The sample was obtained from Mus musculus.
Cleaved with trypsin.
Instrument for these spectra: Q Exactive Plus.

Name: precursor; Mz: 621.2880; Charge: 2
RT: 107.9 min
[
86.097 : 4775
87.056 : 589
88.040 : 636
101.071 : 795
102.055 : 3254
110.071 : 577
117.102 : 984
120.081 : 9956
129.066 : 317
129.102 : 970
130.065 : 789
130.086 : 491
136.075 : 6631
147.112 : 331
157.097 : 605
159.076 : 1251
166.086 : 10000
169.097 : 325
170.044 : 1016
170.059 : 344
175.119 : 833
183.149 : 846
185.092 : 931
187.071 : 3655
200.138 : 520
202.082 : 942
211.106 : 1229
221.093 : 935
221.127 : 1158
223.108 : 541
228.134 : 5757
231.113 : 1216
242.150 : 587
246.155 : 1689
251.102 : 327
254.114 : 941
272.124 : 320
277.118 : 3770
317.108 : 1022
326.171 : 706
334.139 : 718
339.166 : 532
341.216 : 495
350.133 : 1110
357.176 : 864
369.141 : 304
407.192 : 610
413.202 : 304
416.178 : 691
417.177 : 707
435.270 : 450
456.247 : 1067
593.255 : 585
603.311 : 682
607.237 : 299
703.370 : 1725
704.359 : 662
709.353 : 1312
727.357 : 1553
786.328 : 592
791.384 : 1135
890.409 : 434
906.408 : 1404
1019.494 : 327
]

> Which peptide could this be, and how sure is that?
VQIDPSSYGEF
Est. probability: 0.99
Not ruled out: none

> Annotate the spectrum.
m/z 166.086: y1
m/z 786.328: y7
m/z 228.134: b2
m/z 341.216: b3
m/z 456.247: b4
m/z 727.357: b7
m/z 890.409: b8
m/z 277.118: y2-H2O
m/z 334.139: y3-H2O
m/z 211.106: b2-NH3
m/z 709.353: b7-H2O
m/z 200.138: a2
m/z 157.097: internal-PS-CO
m/z 159.076: internal-GE-CO
m/z 185.092: internal-PS
m/z 187.071: internal-GE
m/z 221.093: internal-YG
m/z 223.108: internal-SY-CO
m/z 242.150: internal-QI
m/z 251.102: internal-SY
m/z 254.114: internal-PSS-H2O
m/z 272.124: internal-PSS
m/z 326.171: internal-IDP
m/z 350.133: internal-YGE
m/z 357.176: internal-QID
m/z 413.202: internal-IDPS
m/z 86.097: immonium L/I
m/z 88.040: immonium D
m/z 101.071: immonium Q
m/z 102.055: immonium E
m/z 120.081: immonium F
m/z 136.075: immonium Y

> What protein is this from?
Scinderin (Scin, Q60604), residues 409 to 419.